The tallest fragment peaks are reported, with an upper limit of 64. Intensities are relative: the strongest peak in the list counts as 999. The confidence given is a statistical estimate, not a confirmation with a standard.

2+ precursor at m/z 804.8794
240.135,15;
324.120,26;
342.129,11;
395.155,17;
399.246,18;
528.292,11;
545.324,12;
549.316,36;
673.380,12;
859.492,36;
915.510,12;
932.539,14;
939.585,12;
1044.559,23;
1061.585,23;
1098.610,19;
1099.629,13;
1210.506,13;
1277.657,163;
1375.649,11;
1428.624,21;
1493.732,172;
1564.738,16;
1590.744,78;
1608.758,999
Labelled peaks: y3 (399.246); y4 (528.292); y7 (932.539); y8 (1061.585); y10 (1277.657); y12 (1493.732); b12 (1428.624); y5-NH3 (673.380); y7-NH3 (915.510); y8-NH3 (1044.559); y11-NH3 (1375.649); parent (1608.758)
Candidate peptides:
#1 DTDSEEEIR[+6.0201]EAFR[+6.0201] | almost certain
Modified residues: a heavy SILAC label on R9 and a heavy SILAC label on R13
Theoretical neutral mass: 1607.7466 Da
Cleavages seen: 7 of 12
Organism: Homo sapiens
Residues the ladder does not order: T2-D3, S4-E5, E7-R9, A11-F12

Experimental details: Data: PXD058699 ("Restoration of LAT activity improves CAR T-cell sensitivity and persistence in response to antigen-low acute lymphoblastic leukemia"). The sample was prepared from Homo sapiens. The proteins were cleaved with trypsin. MS used: Q Exactive HF-X. Charge deconvolution was applied to those fragments whose charge was readable.